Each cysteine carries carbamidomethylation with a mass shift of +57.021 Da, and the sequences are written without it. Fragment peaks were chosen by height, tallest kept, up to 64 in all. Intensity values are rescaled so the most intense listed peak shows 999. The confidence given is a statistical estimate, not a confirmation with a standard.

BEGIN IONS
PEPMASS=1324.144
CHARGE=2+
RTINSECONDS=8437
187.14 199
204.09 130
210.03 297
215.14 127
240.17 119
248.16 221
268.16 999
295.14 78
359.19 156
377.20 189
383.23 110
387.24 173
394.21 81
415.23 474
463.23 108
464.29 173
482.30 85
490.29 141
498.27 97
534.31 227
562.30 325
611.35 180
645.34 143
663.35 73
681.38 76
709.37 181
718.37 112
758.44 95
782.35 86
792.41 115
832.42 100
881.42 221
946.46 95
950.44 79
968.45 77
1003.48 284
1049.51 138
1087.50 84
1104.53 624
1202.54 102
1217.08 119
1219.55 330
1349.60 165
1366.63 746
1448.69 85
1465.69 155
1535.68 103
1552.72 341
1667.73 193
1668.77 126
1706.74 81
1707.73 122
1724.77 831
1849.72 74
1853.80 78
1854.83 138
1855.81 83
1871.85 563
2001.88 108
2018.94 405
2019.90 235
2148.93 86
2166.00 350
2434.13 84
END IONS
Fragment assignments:
m/z 187.14: a2
m/z 215.14: b2
m/z 248.16: y2
m/z 268.16: internal-PAV
m/z 295.14: internal-FF
m/z 359.19: y3-H2O
m/z 377.20: y3
m/z 383.23: b4
m/z 394.21: internal-VFF
m/z 415.23: internal-PAVF
m/z 464.29: b5-H2O
m/z 482.30: b5
m/z 490.29: y4
m/z 562.30: internal-PAVFF
m/z 611.35: b6-H2O
m/z 709.37: internal-PAVFFF
m/z 718.37: y6
m/z 832.42: y7
m/z 946.46: y8
m/z 1003.48: y9
m/z 1087.50: y10-NH3
m/z 1104.53: y10
m/z 1202.54: y11-NH3
m/z 1217.08: y22^2+
m/z 1219.55: y11
m/z 1349.60: y12-NH3
m/z 1366.63: y12
m/z 1465.69: y13
m/z 1535.68: y14-NH3
m/z 1552.72: y14
m/z 1667.73: y15
m/z 1706.74: y16-H2O
m/z 1707.73: y16-NH3
m/z 1724.77: y16
m/z 1854.83: y17-NH3
m/z 1871.85: y17
m/z 2001.88: y18-NH3
m/z 2148.93: y19-NH3
m/z 2166.00: y19
Best hit: TIPAVFFFGDSVFDTGNNNNLETK, very high, 99%
Modifications: none
Molecular formula: C120H175N29O39
Monoisotopic mass: 2646.2602 Da
Matched intensity: 74%
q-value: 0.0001
Stretches of unproven order: T1-I2, P3-A4, T23-K24

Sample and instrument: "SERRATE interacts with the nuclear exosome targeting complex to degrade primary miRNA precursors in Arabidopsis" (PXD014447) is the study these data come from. Sample species: Arabidopsis thaliana. Protease for the digest: trypsin. Acquisition was done on Q Exactive.